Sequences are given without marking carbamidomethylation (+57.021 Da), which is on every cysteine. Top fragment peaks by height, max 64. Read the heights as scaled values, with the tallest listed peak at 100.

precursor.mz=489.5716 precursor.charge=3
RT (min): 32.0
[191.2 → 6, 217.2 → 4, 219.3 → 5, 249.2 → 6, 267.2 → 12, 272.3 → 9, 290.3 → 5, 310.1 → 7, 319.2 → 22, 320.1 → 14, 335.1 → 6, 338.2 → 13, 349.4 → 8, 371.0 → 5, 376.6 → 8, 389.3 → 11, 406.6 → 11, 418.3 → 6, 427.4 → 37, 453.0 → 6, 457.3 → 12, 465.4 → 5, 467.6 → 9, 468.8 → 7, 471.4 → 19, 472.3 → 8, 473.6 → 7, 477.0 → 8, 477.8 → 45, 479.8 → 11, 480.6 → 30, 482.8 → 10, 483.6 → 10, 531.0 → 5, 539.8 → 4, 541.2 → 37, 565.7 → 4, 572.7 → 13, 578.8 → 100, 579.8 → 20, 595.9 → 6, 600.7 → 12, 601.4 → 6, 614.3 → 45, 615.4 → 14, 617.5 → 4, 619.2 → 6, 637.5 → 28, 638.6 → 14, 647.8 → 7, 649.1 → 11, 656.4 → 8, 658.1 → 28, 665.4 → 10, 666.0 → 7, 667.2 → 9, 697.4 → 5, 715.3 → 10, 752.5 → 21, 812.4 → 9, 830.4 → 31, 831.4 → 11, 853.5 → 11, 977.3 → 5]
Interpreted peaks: b5 = 614.3, y7(2+) = 427.4, b7 = 830.4, b11(2+) = 658.1, y5 = 637.5, y5(2+) = 319.2, y6 = 752.5, b5 M+1 = 615.4, y5 M+1 = 638.6, b3 = 338.2, y10(2+) = 600.7, b2 = 267.2, a4 = 457.3, y7 = 853.5, y3 = 389.3, b7 M+1 = 831.4, y11(2+) = 665.4, parent-H2O(3+) = 483.6, y8-H2O(2+) = 482.8, b6 = 715.3, y2-H2O = 272.3, b7-H2O = 812.4, y11-H2O(2+) = 656.4, b6-H2O(2+) = 349.4, a3 = 310.1, b2-H2O = 249.2, y7-H2O(2+) = 418.3, b6-H2O = 697.4, b8 = 977.3, y2 = 290.3, b9(2+) = 539.8
Ranking:
* HEAFETDFTVHK[Label:13C(6)] | 0.99
PTMs: a heavy SILAC label on K12
Calculated monoisotopic mass: 1465.6933 Da
Explained intensity: 49%
Backbone bonds with an ion: 10 of 11
From protein: Spectrin alpha chain, non-erythrocytic 1 (Sptan1, P16546)
Protein positions: 1912-1923
Protein's organism: Mus musculus
Residues the ladder does not order: F4-E5

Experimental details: Derived from Mus musculus. Sample details: strain: TtT/GF; material: cultured cells; silac mix: vehicle (light) and SB431542 TGFβ receptor I inhibitor (heavy); fraction: fraction 8. The protease used was trypsin. Instrument | LTQ Orbitrap. Fragments were measured at unit resolution, so match them within 0.5 m/z.